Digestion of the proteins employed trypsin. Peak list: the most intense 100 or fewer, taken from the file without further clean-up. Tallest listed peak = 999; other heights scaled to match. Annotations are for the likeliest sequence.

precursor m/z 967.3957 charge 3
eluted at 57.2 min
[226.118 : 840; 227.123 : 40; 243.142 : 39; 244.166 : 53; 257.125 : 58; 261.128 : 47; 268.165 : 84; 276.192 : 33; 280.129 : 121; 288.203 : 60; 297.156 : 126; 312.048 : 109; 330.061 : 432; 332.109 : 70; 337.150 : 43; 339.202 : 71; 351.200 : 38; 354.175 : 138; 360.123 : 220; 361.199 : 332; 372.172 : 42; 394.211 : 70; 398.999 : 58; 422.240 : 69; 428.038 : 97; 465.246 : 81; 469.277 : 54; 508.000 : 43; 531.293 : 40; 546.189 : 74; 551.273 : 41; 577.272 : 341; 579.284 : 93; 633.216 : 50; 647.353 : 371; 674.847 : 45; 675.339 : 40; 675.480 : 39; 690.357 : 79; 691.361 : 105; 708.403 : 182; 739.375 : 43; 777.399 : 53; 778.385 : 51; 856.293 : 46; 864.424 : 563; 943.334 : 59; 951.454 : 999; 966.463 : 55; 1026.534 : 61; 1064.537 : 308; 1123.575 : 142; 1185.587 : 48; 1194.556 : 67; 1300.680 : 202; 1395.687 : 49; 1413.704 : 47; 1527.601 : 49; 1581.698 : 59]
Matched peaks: 361.199 (y_2), 577.272 (y_4), 690.357 (y_5), 864.424 (y_7), 951.454 (y_8), 1064.537 (y_9), 1581.698 (y_14), 856.293 (b_8-NH3), 943.334 (b_9-NH3), 332.109 (internal-SDE), 360.123 (internal-PM(ox)D), 546.189 (internal-PM(ox)DAD), 633.216 (internal-PM(ox)DADS)
Proposed peptide: LADNNDDDSPM(ox)DADSDELSSSISEWR
Match probability: 50%
Not ruled out: LADNNDDDSPMDSDSDELSSSISEWR, probability 40%
The evidence is split between these peptides.
Precursor neutral mass: 2899.165 Da